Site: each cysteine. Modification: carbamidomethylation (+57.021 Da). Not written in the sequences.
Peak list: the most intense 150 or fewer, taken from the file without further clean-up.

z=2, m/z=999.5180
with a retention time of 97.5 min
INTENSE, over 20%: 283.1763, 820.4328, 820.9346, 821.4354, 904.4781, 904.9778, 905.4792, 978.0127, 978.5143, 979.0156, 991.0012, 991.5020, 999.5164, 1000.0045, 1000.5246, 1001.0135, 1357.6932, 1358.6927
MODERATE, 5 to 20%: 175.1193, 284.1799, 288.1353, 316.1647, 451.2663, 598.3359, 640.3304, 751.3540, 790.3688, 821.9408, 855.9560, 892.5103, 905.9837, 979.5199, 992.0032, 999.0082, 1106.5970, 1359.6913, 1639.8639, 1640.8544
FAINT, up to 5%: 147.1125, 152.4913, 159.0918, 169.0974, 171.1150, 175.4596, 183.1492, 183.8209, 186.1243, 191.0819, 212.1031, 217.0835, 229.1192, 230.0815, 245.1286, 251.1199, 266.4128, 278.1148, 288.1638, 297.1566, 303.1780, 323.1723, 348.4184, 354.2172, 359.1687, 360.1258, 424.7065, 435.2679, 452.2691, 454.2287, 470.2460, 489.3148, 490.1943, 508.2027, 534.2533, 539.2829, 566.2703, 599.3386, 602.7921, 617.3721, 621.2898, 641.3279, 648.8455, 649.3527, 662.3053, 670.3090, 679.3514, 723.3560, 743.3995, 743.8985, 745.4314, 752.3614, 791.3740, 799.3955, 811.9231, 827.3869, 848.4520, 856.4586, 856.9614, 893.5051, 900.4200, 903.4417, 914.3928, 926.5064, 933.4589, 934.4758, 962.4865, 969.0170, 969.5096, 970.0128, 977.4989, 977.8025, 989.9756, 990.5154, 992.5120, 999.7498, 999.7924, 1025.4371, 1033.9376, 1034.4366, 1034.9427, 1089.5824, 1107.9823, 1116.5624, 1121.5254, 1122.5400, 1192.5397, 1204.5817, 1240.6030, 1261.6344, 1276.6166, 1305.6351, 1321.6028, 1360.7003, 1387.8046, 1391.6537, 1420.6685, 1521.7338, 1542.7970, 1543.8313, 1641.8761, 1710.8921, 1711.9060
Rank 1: [Carbamyl]-FPAPGKPGNYQYTVFLR
Certainty: almost certain
Alternative assignments: none
PTMs: carbamylation on the N-terminus
Precursor mass error: +2.8 ppm
Share of listed intensity explained: 53%
Protein: Translocation protein SEC63 homolog (SEC63, Q9UGP8)
Precursor neutral mass: 1997.021 Da
Identified fragments: 175.1193 -> y1 +R, 435.2679 -> y3 +FL, 926.5064 -> y7, 1089.5824 -> y8 +Y, 1357.6932 -> y11 +PGN, 679.3514 -> y11^2, 743.3995 -> y12^2 +K, 1542.7970 -> y13 +G, 1639.8639 -> y14 +P, 820.4328 -> y14^2, 1710.8921 -> y15 +A, 855.9560 -> y15^2, 904.4781 -> y16^2 +P, 191.0819 -> b1 +[Carbamyl]-F, 288.1353 -> b2 +P, 359.1687 -> b3 +A, 617.3721 -> y5-H2O, 811.9231 -> y14-NH3^2, 903.4417 -> b16-H2O^2, 990.5154 -> precursor-H2O^2, 991.0012 -> precursor-NH3^2, 999.5164 -> precursor^2, 169.0974 -> internal PA, 186.1243 -> internal GK, 278.1148 -> internal NY, 283.1763 -> internal PGK, 323.1723 -> internal PAPG, 354.2172 -> internal APGK, 451.2663 -> internal PAPGK, 284.1799 -> internal PGK 13C, 452.2691 -> internal PAPGK 13C, 743.8985 -> y12^2 13C, 820.9346 -> y14^2 13C, 821.4354 -> y14^2 13C2, 821.9408 -> y14^2 13C3, 856.4586 -> y15^2 13C, 856.9614 -> y15^2 13C2, 904.9778 -> y16^2 13C, 905.4792 -> y16^2 13C2, 905.9837 -> y16^2 13C3, 991.5020 -> precursor-NH3^2 13C, 992.0032 -> precursor-NH3^2 13C2, 992.5120 -> precursor-NH3^2 13C3, 1358.6927 -> y11 13C, 1359.6913 -> y11 13C2, 1360.7003 -> y11 13C3, 1640.8544 -> y14 13C, 1711.9060 -> y15 13C

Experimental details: Organism: Homo sapiens. The digestion used trypsin. Peptides were fragmented with HCD.